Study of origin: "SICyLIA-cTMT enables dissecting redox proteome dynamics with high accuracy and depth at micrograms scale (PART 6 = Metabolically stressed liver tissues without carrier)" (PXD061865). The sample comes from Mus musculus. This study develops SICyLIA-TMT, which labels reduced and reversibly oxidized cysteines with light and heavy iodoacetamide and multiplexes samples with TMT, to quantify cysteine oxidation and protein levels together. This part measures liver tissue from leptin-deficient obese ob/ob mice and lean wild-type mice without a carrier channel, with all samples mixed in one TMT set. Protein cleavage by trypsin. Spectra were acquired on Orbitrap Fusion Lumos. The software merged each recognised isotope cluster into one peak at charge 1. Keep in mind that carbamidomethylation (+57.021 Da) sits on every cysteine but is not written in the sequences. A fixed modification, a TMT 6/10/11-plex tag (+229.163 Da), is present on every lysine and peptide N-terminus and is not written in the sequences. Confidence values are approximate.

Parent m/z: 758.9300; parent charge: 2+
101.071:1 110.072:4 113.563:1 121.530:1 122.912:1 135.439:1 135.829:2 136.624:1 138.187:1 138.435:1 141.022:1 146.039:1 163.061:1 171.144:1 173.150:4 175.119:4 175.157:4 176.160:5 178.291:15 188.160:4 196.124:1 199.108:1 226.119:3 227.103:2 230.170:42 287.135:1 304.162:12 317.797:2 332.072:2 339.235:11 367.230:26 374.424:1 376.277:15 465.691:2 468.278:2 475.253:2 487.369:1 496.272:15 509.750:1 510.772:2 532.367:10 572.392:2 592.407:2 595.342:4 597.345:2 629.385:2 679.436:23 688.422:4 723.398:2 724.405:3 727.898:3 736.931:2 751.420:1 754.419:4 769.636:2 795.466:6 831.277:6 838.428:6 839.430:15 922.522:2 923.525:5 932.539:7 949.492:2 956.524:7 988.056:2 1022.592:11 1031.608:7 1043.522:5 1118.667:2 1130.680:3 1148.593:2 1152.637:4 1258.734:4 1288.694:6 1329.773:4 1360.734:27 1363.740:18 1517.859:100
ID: HEVQDFGVK
Reliability: 0.99
Modifications: only the fixed ones; Elemental formula: C63[13C]8H111N15[15N]2O19; Calculated monoisotopic mass: 1515.8451 Da; Mass error: +0.2 ppm; Explained intensity: 32%; Bond coverage: 7 of 8; Protein match: 17-beta-hydroxysteroid dehydrogenase type 6 (Hsd17b6, Q9R092); Protein positions: 192-200; Organism: Mus musculus; Measured neutral mass: 1515.845 Da; Order not shown by the fragments: G7-V8
Peak labels: immonium Q = 101.071; immonium H = 110.072; cleaved tag = 230.170; a1 = 339.235; b1 = 367.230; y1 = 376.277; a2 = 468.278; b2 = 496.272; y3 = 532.367; b3 = 595.342; y4 = 679.436; b4 = 723.398; b5 = 838.428; y6 = 922.522